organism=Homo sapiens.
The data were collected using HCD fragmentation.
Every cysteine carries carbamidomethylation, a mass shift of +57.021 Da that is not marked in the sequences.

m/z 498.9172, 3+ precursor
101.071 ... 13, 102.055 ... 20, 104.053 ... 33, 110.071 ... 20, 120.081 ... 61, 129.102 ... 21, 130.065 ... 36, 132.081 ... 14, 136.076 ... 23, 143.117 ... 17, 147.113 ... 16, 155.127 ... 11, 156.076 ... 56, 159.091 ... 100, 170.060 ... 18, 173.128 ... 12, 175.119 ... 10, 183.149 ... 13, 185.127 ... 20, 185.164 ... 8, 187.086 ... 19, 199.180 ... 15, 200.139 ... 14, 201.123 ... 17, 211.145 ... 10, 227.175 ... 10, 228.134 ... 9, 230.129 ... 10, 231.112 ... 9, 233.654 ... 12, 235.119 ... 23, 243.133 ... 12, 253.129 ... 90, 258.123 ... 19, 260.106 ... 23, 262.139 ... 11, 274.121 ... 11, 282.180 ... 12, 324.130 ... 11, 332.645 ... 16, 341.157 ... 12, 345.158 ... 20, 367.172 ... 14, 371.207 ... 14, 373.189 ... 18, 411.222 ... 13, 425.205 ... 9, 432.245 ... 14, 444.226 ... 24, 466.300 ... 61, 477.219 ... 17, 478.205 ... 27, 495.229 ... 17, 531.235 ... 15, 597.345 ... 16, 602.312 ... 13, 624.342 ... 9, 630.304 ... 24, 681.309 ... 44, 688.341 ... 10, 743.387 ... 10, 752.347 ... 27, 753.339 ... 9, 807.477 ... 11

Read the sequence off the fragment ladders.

The 3+ precursor at m/z 498.9172 corresponds to a neutral mass of 1493.730 Da.

Series: y; read from: C-terminus; start: water plus a proton (19.018):
y1 156.076: +137.058 = H
y2 253.129: +97.053 = P
y3 367.172: +114.043 = N
y4 495.229: +128.057 = Q
y5 681.309: +186.080 = W
y6 752.347: +71.038 = A
Last y ion to MH+: 742.39 = residues left unassigned

With a proton (1.007) as the starting point, the b ladder from the N-terminus reads:
b2 260.106: +259.099 = a gap that may be C(+57.02) + V, or M + Q (this step gives no order)
b3 373.189: +113.083 = L/I
b4 444.226: +71.037 = A
b5 630.304: +186.078 = W
b6 743.387: +113.083 = L/I

These steps get as far as [gap 259.099]LAWLAWQNPH, leaving the gaps open. L = Leu or Ile.

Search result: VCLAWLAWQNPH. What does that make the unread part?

259.099: VC(+57.02), 259.099 by calculation
Its calculated mass is 1493.724 Da, and the precursor gives 1493.730.

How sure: high, 99%
Identified fragments:
101.071,Q immonium
110.071,H immonium
156.076,y1
159.091,W immonium
235.119,y2-H2O
253.129,y2
260.106,b2
332.645,y5-NH3 2+
341.157,y5 2+
345.158,internal CLA
367.172,y3
371.207,internal LAW
373.189,b3
444.226,b4
477.219,y4-H2O
478.205,y4-NH3
495.229,y4
531.235,internal CLAW
602.312,a5
630.304,b5
681.309,y5
743.387,b6
752.347,y6